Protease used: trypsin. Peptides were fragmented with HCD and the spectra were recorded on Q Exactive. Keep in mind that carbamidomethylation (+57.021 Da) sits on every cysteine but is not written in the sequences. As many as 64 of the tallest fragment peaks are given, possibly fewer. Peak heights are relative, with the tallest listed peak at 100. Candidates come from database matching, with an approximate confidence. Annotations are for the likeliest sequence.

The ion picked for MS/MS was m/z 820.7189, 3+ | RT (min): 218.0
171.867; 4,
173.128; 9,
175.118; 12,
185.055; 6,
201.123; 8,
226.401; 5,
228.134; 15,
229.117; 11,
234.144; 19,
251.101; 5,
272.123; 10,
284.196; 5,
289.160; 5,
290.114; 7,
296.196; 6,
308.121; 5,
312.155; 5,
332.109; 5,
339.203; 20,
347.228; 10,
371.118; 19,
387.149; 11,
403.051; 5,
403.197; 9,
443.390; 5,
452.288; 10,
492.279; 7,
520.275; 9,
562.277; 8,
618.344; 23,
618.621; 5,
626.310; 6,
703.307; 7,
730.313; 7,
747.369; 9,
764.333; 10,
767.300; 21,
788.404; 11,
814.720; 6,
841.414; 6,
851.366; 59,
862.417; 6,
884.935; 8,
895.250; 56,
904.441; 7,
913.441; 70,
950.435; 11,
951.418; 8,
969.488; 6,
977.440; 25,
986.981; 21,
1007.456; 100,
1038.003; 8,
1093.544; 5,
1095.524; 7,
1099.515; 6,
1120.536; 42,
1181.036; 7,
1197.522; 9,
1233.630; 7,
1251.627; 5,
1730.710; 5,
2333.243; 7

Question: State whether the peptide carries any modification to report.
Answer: Yes, the following: deamidation on N17.

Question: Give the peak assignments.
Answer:
y2	234.14
b3	272.12
DDT internal	332.11
y3	347.23
b4	387.15
y6	618.34
y11++	626.31
y13++	747.37
prec-H2O+++	814.72
y15++	841.41
y8	862.42
y16++	884.94
y17-H2O++	904.44
y17++	913.44
y18++	986.98
y10-NH3	1120.54
y22++	1181.04
y11-H2O	1233.63
y11	1251.63

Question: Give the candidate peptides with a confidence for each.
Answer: VGDDTFGSSTIENFKEN[+0.9840]GVDISK
P(correct): 0.95

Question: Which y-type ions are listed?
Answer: y2, y3, y6, y8, y11, y13, y15, y16, y17, y18 and y22.

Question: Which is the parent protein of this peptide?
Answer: Ribokinase (TRIADDRAFT_38171, B3S6D9, Trichoplax adhaerens), residues 49 to 71.